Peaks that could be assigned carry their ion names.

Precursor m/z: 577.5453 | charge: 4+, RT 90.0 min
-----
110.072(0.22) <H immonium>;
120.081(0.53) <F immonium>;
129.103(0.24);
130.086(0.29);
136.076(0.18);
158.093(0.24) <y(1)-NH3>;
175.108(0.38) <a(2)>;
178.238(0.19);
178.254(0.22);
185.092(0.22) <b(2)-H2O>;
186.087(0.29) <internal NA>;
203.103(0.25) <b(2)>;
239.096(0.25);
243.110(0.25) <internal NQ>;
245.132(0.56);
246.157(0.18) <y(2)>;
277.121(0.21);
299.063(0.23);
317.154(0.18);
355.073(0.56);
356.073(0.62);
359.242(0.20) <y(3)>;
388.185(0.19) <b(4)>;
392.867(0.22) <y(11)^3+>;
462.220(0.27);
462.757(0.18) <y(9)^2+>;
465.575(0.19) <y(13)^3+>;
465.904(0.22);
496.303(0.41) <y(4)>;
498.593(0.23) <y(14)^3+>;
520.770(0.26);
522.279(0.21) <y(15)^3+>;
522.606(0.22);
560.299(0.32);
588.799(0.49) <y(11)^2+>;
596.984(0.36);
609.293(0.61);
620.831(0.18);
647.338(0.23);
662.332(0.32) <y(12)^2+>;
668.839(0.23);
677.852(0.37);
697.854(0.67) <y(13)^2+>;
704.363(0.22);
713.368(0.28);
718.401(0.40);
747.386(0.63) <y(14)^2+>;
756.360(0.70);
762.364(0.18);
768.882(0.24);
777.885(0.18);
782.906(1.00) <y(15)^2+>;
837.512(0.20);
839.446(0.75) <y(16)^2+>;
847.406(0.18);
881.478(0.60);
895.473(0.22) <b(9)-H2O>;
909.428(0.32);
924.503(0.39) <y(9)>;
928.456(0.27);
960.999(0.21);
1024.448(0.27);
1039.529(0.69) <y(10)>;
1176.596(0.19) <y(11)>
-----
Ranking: {"TTNANQLAVAFHN[+0.9840]GGSNIHIAR": "99%"}
PTMs: deamidation on N13
Elemental formula: C98H155N33O32
Calculated monoisotopic mass: 2306.1516 Da
Error: +0.2 ppm
Share of listed intensity explained: 46%
Bonds covered: 13 of 21
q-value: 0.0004
Organism: Caenorhabditis elegans
Observed mass: 2306.152 Da
Stretches of unproven order: N3-A4, N5-Q6, G14-I18, A21-R22

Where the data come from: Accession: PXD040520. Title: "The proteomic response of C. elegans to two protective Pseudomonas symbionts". Sample origin: Caenorhabditis elegans. Experimental condition: material: whole body; genotype: wild type; treatment: Escherichia coli OP50 (control); time: 12 h post L4 (young adult); medium: peptone-free medium plates. Cleaved with trypsin. Tandem mass spectra were obtained on Orbitrap Fusion Lumos by means of HCD fragmentation.